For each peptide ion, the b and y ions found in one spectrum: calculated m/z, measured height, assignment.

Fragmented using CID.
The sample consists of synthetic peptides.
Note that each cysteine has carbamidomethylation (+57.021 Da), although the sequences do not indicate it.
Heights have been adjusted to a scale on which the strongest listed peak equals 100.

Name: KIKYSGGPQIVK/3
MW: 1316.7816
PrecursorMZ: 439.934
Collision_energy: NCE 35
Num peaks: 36
147.11 24 y(1)
180.14 1 y(3) 2+
242.19 8 b(2)
244.17 1 y(4) 2+
246.18 13 y(2)
267.18 2 b(4) 2+
292.69 38 y(5) 2+
310.69 2 b(5) 2+
321.20 14 y(6) 2+
339.20 4 b(6) 2+
349.71 9 y(7) 2+
359.27 12 y(3)
367.71 2 b(7) 2+
370.28 4 b(3)
393.23 4 y(8) 2+
416.24 6 b(8) 2+
474.76 5 y(9) 2+
480.27 11 b(9) 2+
487.32 5 y(4)
533.34 4 b(4)
536.81 30 b(10) 2+
538.81 43 y(10) 2+
584.38 24 y(5)
586.35 45 b(11) 2+
595.35 100 y(11) 2+
620.38 2 b(5)
641.40 11 y(6)
677.40 4 b(6)
698.42 16 y(7)
734.42 2 b(7)
785.45 6 y(8)
831.47 2 b(8)
948.51 10 y(9)
959.53 1 b(9)
1072.61 1 b(10)
1076.61 1 y(10)

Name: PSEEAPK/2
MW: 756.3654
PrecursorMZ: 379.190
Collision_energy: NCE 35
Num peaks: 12
147.11 7 y(1)
185.09 17 b(2)
244.17 23 y(2)
287.15 1 y(5) 2+
314.13 7 b(3)
315.20 24 y(3)
443.18 15 b(4)
444.25 17 y(4)
514.21 21 b(5)
573.29 56 y(5)
611.27 8 b(6)
660.32 100 y(6)

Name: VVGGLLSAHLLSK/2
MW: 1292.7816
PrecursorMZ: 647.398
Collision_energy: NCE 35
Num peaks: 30
199.14 4 b(2)
234.14 6 y(2)
256.17 1 b(3)
313.19 4 b(4)
347.23 6 y(3)
378.22 1 y(7) 2+
426.27 9 b(5)
460.31 9 y(4)
474.29 1 b(10) 2+
491.31 2 y(9) 2+
519.82 7 y(10) 2+
530.83 1 b(11) 2+
539.36 13 b(6)
548.33 100 y(11) 2+
574.35 1 b(12) 2+
597.37 31 y(5)
597.86 31 y(12) 2+
626.39 2 b(7)
668.41 17 y(6)
697.42 2 b(8)
755.44 55 y(7)
834.48 9 b(9)
868.53 55 y(8)
947.57 10 b(10)
981.61 7 y(9)
1038.63 3 y(10)
1060.65 18 b(11)
1095.65 39 y(11)
1147.68 4 b(12)
1194.72 1 y(12)